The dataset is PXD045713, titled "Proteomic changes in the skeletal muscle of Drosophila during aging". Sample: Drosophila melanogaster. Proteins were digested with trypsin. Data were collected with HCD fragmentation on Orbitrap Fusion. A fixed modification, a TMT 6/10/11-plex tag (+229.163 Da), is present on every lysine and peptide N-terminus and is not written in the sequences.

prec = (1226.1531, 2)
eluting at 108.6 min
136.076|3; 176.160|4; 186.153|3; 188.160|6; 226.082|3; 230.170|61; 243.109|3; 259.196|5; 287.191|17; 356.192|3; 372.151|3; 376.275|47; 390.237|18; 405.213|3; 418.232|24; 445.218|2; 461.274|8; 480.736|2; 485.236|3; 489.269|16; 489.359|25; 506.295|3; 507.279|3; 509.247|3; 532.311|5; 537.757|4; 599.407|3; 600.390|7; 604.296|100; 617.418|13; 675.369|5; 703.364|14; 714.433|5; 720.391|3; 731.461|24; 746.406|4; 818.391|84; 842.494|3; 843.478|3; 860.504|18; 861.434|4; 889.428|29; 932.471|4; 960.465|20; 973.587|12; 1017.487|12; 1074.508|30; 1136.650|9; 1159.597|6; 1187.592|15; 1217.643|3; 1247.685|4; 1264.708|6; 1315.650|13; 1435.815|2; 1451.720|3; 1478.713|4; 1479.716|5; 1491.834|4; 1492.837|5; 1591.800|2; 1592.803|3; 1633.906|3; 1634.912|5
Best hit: GMADVDAAGGIQYLENQLK
P(correct): 99%
Other contenders: none in contention
Modified residues: only the fixed ones; Monoisotopic mass: 2450.2881 Da; Backbone bonds with an ion: 18 of 18; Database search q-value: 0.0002; Neutral mass: 2450.292 Da
Ion assignments: 136.076 = immonium Y | 230.170 = tag ion | 243.109 = internal NQ | 259.196 = a1 | 287.191 = b1 | 356.192 = internal NQL | 372.151 = internal ENQ | 376.275 = y1 | 390.237 = a2 | 405.213 = internal IQY | 418.232 = b2 | 461.274 = a3 | 485.236 = internal LENQ | 489.269 = b3 | 489.359 = y2 | 599.407 = y3-H2O | 600.390 = y3-NH3 | 604.296 = b4 | 617.418 = y3 | 675.369 = a5 | 703.364 = b5 | 714.433 = y4-NH3 | 731.461 = y4 | 818.391 = b6 | 842.494 = y5-H2O | 843.478 = y5-NH3 | 860.504 = y5 | 861.434 = a7 | 889.428 = b7 | 932.471 = a8 | 960.465 = b8 | 973.587 = y6 | 1017.487 = b9 | 1074.508 = b10 | 1136.650 = y7 | 1159.597 = a11 | 1187.592 = b11 | 1217.643 = parent-NH3^2 | 1247.685 = y8-NH3 | 1264.708 = y8 | 1315.650 = b12 | 1478.713 = b13 | 1479.716 = b13 13C | 1491.834 = y11 | 1492.837 = y11 13C | 1591.800 = b14 | 1592.803 = b14 13C | 1633.906 = y13 | 1634.912 = y13 13C